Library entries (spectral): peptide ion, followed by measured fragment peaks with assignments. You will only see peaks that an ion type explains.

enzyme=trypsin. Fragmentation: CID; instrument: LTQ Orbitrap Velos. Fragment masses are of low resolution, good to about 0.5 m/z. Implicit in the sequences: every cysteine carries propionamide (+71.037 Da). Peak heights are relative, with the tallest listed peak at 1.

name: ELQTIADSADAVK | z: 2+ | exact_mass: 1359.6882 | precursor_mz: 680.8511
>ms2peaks
	776.41   1.00 <y8>
	567.31   0.23 <b5-H2O>
	705.37   0.21 <y7>
	585.31   0.14 <b5>
	990.54   0.12 <y10>
	889.50   0.11 <y9>
	777.41   0.10 <y8 M+1>
	436.23   0.08 <y9-H2O^2>
	559.83   0.08 <y11^2>
	656.27   0.07 <b6>
	638.37   0.07 <b6-H2O>
	671.96   0.06 <precursor-H2O^2>
	454.32   0.06 <b4-H2O>
	590.36   0.06 <y6>
	1196.51   0.04 <b12-H2O>
	432.26   0.04 <y4>
	758.38   0.03 <y8-H2O>
	991.58   0.03 <y10 M+1>
	503.34   0.03 <y5>
	706.42   0.03 <y7 M+1>
	1118.60   0.02 <y11>
	472.22   0.02 <b4>
	1097.61   0.02 <b11-H2O>
	871.45   0.02 <y9-H2O>
$$$$
ID confidence: secure, 99%

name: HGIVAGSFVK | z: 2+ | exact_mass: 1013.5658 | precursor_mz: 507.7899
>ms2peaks
	498.96   1.00 <precursor-H2O^2>
	707.48   0.84 <y7>
	877.60   0.80 <y9>
	820.59   0.50 <y8>
	868.54   0.37 <b9>
	769.49   0.35 <b8>
	195.04   0.33 <b2>
	878.59   0.33 <y9 M+1>
	308.18   0.33 <b3>
	608.40   0.32 <y6>
	290.17   0.29 <b3-H2O>
	708.48   0.29 <y7 M+1>
	821.59   0.18 <y8 M+1>
	869.56   0.17 <b9 M+1>
	407.28   0.17 <b4>
	770.48   0.12 <b8 M+1>
	478.29   0.11 <b5>
	609.37   0.10 <y6 M+1>
	537.44   0.10 <y5>
	622.38   0.09 <b7>
	604.42   0.09 <b7-H2O>
	246.25   0.07 <y2>
	850.61   0.05 <b9-H2O>
	840.55   0.05 <a9>
	379.34   0.04 <a4>
	623.37   0.04 <b7 M+1>
	408.22   0.04 <b4 M+1>
	480.47   0.04 <y4>
	462.32   0.04 <y4-H2O>
	538.48   0.03 <y5 M+1>
	479.40   0.03 <b5 M+1>
	167.11   0.03 <a2>
	851.70   0.03 <b9-H2O M+1>
	147.16   0.03 <y1>
	517.43   0.02 <b6-H2O>
	535.42   0.02 <b6>
	605.47   0.02 <b7-H2O M+1>
$$$$
ID confidence: secure, 99%